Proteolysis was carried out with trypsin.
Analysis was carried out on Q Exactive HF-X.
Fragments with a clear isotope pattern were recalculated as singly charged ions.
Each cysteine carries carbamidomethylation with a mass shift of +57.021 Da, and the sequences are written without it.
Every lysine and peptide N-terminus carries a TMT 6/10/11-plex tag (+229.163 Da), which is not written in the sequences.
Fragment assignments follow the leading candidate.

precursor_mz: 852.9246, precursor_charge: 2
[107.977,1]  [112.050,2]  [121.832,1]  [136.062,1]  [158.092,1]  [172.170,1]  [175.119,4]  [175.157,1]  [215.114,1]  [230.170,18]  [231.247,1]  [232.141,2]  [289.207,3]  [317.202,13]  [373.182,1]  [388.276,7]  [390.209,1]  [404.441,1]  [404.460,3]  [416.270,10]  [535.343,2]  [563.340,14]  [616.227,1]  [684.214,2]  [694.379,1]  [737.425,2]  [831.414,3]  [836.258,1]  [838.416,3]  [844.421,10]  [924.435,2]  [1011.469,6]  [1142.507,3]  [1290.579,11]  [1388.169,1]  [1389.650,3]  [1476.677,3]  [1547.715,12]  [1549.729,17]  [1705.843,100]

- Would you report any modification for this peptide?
  No, none.

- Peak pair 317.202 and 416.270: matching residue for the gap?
  The observed gap, 99.068, agrees with the residue mass of valine (V), 99.068.

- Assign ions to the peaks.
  [(175.119, "y(1)"), (232.141, "y(2)"), (390.209, "y(4)"), (924.435, "y(10)"), (1011.469, "y(11)"), (1142.507, "y(12)"), (317.202, "b(1)"), (416.270, "b(2)"), (563.340, "b(3)"), (694.379, "b(4)"), (158.092, "y(1)-NH3"), (215.114, "y(2)-NH3"), (373.182, "y(4)-NH3"), (289.207, "a(1)"), (388.276, "a(2)"), (535.343, "a(3)"), (230.170, "whole tag")]

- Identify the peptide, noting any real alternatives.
  SVFMSSTTSASGTGR
Estimated probability: 0.99